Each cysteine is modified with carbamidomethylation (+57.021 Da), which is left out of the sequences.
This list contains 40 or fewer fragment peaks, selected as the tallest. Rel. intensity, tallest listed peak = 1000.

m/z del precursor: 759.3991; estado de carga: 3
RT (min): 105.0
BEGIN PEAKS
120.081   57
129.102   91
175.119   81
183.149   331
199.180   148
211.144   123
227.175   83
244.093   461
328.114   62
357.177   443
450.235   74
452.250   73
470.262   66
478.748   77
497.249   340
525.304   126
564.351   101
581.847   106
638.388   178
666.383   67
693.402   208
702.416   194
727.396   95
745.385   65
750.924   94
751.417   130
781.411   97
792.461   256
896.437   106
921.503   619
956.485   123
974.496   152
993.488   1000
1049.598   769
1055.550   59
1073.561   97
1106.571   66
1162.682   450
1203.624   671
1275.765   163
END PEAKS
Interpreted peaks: 993.49 [y9], 1203.62 [y11], 497.25 [y9(2+)], 974.50 [b11], 199.18 [a2], 956.49 [b11-H2O], 896.44 [y8], 781.41 [y7], 1073.56 [b12], 129.10 [y1-H2O], 227.18 [b2], 452.25 [y4], 666.38 [y6], 1106.57 [y10], 745.39 [b8], 328.11 [internal PDD], 1055.55 [b12-H2O], 120.08 [imm F]
Match: LLGGAAFDATGVPLPDDTLSFAK, very likely, 90%
Modifications: none
Calculated monoisotopic mass: 2275.1736 Da
Precursor error: +0.8 ppm
Explained intensity: 39%
Cleavages seen: 10 of 22
Species: Pisum sativum
Neutral mass: 2275.175 Da
Residues the ladder does not order: G3-D8, A9-G11, T18-L19, S20-K23
Likely interfering peptide: DQLLKEVEYLLR, charge 2, m/z 759.93; its peaks: 175.12 [y1], 244.09 [b2], 357.18 [b3], 470.26 [b4], 564.35 [y4], 727.40 [b6], 792.46 [y6], 921.50 [y7], 1049.60 [y8], 1162.68 [y9], 1275.77 [y10]

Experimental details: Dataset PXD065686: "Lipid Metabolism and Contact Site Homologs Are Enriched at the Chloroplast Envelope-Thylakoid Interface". Sample origin: Lathyrus oleraceus. Sample details: material: chloroplast membrane fraction; extract: sucrose gradient membrane fraction, in-gel tryptic digest. The enzyme used for digestion was trypsin. Spectra were acquired on Orbitrap Eclipse.